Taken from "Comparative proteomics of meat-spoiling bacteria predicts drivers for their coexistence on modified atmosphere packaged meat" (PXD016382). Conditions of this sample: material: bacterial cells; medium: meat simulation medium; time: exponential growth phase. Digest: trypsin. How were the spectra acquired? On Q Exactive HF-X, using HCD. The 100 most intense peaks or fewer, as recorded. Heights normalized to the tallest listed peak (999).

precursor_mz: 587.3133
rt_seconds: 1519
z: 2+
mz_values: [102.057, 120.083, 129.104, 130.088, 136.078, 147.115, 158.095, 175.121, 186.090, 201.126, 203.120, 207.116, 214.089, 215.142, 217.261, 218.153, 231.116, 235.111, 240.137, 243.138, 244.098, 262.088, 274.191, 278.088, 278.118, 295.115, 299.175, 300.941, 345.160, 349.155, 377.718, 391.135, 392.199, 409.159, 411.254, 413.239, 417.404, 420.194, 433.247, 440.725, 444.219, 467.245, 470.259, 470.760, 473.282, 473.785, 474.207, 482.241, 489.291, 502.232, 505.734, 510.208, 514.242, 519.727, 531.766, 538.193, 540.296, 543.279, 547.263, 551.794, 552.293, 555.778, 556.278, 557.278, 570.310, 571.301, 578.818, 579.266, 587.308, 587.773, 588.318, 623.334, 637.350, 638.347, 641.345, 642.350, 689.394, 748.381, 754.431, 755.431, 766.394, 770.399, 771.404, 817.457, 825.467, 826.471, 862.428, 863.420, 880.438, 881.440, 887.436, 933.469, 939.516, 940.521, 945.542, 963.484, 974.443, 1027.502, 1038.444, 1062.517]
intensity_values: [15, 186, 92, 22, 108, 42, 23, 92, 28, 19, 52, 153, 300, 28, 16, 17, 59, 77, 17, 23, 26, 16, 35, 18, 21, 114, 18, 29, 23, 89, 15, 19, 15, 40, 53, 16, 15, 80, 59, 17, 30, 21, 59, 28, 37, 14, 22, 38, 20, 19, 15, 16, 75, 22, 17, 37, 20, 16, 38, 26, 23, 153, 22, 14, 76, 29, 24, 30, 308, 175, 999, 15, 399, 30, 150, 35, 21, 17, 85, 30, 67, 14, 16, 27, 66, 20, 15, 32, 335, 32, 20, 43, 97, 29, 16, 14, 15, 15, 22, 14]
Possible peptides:
1. AYNAIAHGTGAK, 99%
Formula: C51H80N16O16; Calculated monoisotopic mass: 1172.5938 Da; Precursor mass error: +15.5 ppm; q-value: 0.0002; Source protein: 2,3-bisphosphoglycerate-independent phosphoglycerate mutase (gpmI, A0AAW9K1F3); Protein positions: 201-212; Order not fixed by the main ion series: G8-G10
Labelled peaks:
| m/z | ion |
|---|---|
| 147.115 | y1 |
| 218.153 | y2 |
| 433.247 | y5 |
| 570.310 | y6 |
| 641.345 | y7 |
| 754.431 | y8 |
| 377.718 | y8++ |
| 825.467 | y9 |
| 413.239 | y9++ |
| 939.516 | y10 |
| 470.259 | y10++ |
| 551.794 | y11++ |
| 235.111 | b2 |
| 349.155 | b3 |
| 420.194 | b4 |
| 1027.502 | b11 |
| 129.104 | y1-H2O |
| 130.088 | y1-NH3 |
| 201.126 | y2-NH3 |
| 623.334 | y7-H2O |
| 543.279 | y11-NH3++ |
| 207.116 | a2 |
| 392.199 | a4 |
| 587.308 | parent++ |
| 299.175 | internal NAI |
| 136.078 | imm. Y |
| 470.760 | y10++ isotope |
| 552.293 | y11++ isotope |
| 642.350 | y7 isotope |
| 755.431 | y8 isotope |
| 826.471 | y9 isotope |
| 940.521 | y10 isotope |